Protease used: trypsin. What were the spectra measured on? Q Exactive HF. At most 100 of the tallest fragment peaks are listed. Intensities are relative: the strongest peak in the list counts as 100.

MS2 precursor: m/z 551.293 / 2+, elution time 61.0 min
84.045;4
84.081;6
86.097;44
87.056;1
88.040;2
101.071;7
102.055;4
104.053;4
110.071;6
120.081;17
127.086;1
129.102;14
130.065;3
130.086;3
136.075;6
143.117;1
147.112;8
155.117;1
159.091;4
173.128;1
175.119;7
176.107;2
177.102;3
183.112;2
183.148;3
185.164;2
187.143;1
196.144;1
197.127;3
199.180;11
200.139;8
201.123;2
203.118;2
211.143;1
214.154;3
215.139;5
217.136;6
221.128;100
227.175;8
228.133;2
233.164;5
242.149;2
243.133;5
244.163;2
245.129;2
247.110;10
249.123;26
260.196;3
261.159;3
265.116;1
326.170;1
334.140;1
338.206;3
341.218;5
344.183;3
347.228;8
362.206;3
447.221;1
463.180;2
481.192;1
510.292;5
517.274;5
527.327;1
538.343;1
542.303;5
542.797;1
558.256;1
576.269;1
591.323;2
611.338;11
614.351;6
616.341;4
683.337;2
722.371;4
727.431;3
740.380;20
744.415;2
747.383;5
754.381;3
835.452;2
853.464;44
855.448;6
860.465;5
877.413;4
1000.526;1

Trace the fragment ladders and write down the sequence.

From precursor m/z 551.293 and charge 2+, the neutral mass comes to 1100.571 Da.

y ions: C-terminus first, starting mass water plus a proton (19.018):
y1 147.112: +128.094 = K
y2 260.196: +113.084 = L/I
y3 347.228: +87.032 = S
y4 510.292: +163.064 = Y
y5 611.338: +101.046 = T
y6 740.380: +129.042 = E
y7 853.464: +113.084 = L/I
y8 1000.526: +147.062 = F
Delta (MH+ - last y): 101.05 = T

b series (read from the N-terminus; start 1.007, a proton):
b2 249.123: +248.116 = a mass that would fit F + T
b3 362.206: +113.083 = L/I

The matching peptide is TFLETYSLK; 1100.575 Da is its calculated mass. These steps cannot tell L from I.

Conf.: firm
Peak identities: {"147.11": "y(1) +K", "260.20": "y(2) +L", "347.23": "y(3) +S", "510.29": "y(4) +Y", "611.34": "y(5) +T", "740.38": "y(6) +E", "853.46": "y(7) +L", "1000.53": "y(8) +F", "249.12": "b(2) +TF", "362.21": "b(3) +L", "129.10": "y(1)-H2O", "130.09": "y(1)-NH3", "722.37": "y(6)-H2O", "835.45": "y(7)-H2O", "221.13": "a(2)", "173.13": "internal-SL-CO", "183.11": "internal-SL-H2O", "201.12": "internal-SL", "215.14": "internal-LE-CO", "233.16": "internal-FL-CO", "243.13": "internal-LE", "261.16": "internal-FL", "265.12": "internal-TY", "326.17": "internal-LET-H2O", "344.18": "internal-LET", "481.19": "internal-ETYS", "84.05": "E-H2O immonium", "84.08": "K-NH3 immonium", "86.10": "L/I immonium", "102.06": "E immonium", "120.08": "F immonium", "136.08": "Y immonium"}